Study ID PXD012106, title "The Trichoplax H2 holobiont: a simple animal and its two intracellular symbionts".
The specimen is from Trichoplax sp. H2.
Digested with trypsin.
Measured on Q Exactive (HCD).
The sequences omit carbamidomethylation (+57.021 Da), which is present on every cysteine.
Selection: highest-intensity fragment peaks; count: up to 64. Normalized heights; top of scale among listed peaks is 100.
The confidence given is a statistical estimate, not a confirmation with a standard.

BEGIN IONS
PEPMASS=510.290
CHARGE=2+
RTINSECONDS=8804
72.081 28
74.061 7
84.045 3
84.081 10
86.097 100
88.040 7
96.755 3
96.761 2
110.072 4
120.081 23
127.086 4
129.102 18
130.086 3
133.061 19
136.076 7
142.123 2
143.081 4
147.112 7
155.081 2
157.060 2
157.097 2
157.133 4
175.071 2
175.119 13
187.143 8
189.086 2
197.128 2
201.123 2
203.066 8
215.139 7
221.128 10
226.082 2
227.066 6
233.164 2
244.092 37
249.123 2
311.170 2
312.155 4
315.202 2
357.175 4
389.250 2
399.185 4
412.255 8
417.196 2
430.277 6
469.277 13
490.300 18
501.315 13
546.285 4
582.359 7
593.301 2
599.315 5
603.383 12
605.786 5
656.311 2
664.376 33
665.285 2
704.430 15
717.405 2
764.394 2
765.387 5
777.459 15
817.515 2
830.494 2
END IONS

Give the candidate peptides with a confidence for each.
SDLTITTIR
ID confidence: 99%

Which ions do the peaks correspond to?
{"175.119": "y(1)", "389.250": "y(3)", "490.300": "y(4)", "603.383": "y(5)", "704.430": "y(6)", "817.515": "y(7)", "203.066": "b(2)", "417.196": "b(4)", "399.185": "b(4)-H2O", "175.071": "a(2)", "74.061": "imm T", "86.097": "imm L/I", "88.040": "imm D"}
Likely interfering peptide: ALKDNGVTFIGPPAK, charge 3, m/z 509.96; its peaks: y(1) 147.112, y(3) 315.202, y(4) 412.255, y(5) 469.277, y(6) 582.359, b(6) 599.315